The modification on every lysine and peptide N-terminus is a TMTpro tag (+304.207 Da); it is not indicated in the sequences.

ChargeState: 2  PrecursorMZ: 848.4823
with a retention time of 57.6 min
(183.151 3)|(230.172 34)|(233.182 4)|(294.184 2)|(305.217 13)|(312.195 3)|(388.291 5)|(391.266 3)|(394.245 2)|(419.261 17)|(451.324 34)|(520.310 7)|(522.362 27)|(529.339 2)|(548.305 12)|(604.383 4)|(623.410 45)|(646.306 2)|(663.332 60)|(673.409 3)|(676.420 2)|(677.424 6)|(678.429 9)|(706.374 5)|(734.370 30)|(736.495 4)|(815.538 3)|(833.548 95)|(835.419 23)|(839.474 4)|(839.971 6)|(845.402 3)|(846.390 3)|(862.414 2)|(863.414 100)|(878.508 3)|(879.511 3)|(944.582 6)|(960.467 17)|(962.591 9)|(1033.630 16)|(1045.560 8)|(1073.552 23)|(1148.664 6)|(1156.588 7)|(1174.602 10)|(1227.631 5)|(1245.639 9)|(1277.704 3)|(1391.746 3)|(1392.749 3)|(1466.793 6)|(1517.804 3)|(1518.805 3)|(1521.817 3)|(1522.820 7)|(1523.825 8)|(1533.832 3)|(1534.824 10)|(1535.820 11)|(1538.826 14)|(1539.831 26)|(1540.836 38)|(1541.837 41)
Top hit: NEDAEPITAK
Confidence in the match: very high
Next best: none
Modified residues: only the fixed ones | Chemical formula: C61[13C]14H124N14[15N]4O25 | Calculated monoisotopic mass: 1694.9336 Da | Error: +9.7 ppm | Protein: Protein enabled homolog (Enah, Q03173) | Neutral mass: 1694.950 Da
Interpreted peaks:
(183.151 3) [unassigned]|(230.172 34) [unassigned]|(233.182 4) [unassigned]|(294.184 2) [int(PIT-H2O)]|(305.217 13) [cleaved tag]|(312.195 3) [int(PIT)]|(388.291 5) [unassigned]|(391.266 3) [a1+]|(394.245 2) [unassigned]|(419.261 17) [b1+]|(451.324 34) [y1+]|(520.310 7) [a2+]|(522.362 27) [y2+]|(529.339 2) [unassigned]|(548.305 12) [b2+]|(604.383 4) [unassigned]|(623.410 45) [y3+]|(646.306 2) [b3-NH3+]|(663.332 60) [b3+]|(673.409 3) [unassigned]|(676.420 2) [unassigned]|(677.424 6) [unassigned]|(678.429 9) [unassigned]|(706.374 5) [a4+]|(734.370 30) [b4+]|(736.495 4) [y4+]|(815.538 3) [y5-H2O+]|(833.548 95) [y5+]|(835.419 23) [a5+]|(839.474 4) [precursor-H2O++]|(839.971 6) [precursor-NH3++]|(845.402 3) [b5-H2O+]|(846.390 3) [b5-NH3+]|(862.414 2) [unassigned]|(863.414 100) [b5+]|(878.508 3) [unassigned]|(879.511 3) [unassigned]|(944.582 6) [y6-H2O+]|(960.467 17) [b6+]|(962.591 9) [y6+]|(1033.630 16) [y7+]|(1045.560 8) [a7+]|(1073.552 23) [b7+]|(1148.664 6) [y8+]|(1156.588 7) [b8-H2O+]|(1174.602 10) [b8+]|(1227.631 5) [b9-H2O+]|(1245.639 9) [b9+]|(1277.704 3) [y9+]|(1391.746 3) [unassigned]|(1392.749 3) [unassigned]|(1466.793 6) [unassigned]|(1517.804 3) [unassigned]|(1518.805 3) [unassigned]|(1521.817 3) [unassigned]|(1522.820 7) [unassigned]|(1523.825 8) [unassigned]|(1533.832 3) [unassigned]|(1534.824 10) [unassigned]|(1535.820 11) [unassigned]|(1538.826 14) [unassigned]|(1539.831 26) [unassigned]|(1540.836 38) [unassigned]|(1541.837 41) [unassigned]

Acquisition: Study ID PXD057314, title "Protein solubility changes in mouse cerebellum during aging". The sample was sourced from Mus musculus. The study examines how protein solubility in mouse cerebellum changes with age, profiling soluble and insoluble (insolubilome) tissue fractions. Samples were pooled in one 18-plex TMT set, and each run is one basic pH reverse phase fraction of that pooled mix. Tissue fractions separated on short gels, in-gel trypsin digestion, TMT 18-plex labelling, pooling, basic pH RP offline fractionation, then nano C18 RP LC-MS/MS (90 min) on Orbitrap Exploris 480 in data-dependent HCD mode. The sample: run type: fraction series; material: cerebellum; fraction: 42. Protein cleavage by trypsin. MS2 spectra: HCD, acquired on Orbitrap Exploris 480.